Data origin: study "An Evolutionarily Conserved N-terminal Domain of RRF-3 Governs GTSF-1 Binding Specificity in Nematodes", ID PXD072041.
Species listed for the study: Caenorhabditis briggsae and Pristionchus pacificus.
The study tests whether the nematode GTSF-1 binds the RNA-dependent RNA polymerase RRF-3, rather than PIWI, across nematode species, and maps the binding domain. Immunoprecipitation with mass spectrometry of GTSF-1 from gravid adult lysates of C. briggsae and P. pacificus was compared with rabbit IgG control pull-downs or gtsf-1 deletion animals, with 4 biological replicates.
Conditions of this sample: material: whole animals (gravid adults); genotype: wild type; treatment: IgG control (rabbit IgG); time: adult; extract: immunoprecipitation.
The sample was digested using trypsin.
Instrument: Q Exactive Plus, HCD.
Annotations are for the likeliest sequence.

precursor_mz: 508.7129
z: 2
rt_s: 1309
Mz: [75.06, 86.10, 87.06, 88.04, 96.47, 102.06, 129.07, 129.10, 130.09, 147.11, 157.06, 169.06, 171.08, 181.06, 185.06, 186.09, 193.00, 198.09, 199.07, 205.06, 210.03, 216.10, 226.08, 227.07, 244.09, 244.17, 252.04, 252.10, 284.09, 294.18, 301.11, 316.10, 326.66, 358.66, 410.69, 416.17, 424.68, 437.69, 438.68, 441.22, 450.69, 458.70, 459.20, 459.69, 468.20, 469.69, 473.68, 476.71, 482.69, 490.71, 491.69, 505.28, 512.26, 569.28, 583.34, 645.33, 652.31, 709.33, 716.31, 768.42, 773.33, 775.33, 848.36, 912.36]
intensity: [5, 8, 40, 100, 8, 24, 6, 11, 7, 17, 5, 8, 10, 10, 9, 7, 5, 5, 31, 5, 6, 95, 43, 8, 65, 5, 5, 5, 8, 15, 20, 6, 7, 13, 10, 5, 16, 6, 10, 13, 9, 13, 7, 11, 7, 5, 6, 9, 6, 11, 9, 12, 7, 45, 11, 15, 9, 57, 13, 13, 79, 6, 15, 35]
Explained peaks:
y1 +K	147.11
y2 +F	294.18
y3 +M[Oxidation]	441.22
y4 +A	512.26
y5 +G	569.28
y6 +M[Oxidation]	716.31
y6++	358.66
y7 +G	773.33
b2 +NE	244.09
b3 +G	301.11
y1-H2O	129.10
y1-NH3	130.09
y5-CH4SO	505.28
y6-CH4SO	652.31
y6-CH4SO++	326.66
y7-CH4SO	709.33
b2-H2O	226.08
b2-NH3	227.07
b3-NH3	284.09
a1	87.06
a2	216.10
precursor-CH4SO++	476.71
internal GA	129.07
internal GM[Oxidation]	205.06
imm E	102.06
Peptide matches:
* NEGM[Oxidation]GAM[Oxidation]FK (99%)
Modified residues: oxidation on M4 and oxidation on M7; Monoisotopic mass: 1015.4103 Da; Error: +0.9 ppm; Matched intensity: 57%; Bonds covered: 7 of 8; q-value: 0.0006; Protein's organism: Pristionchus pacificus; Residues whose order the peaks leave open: N1-E2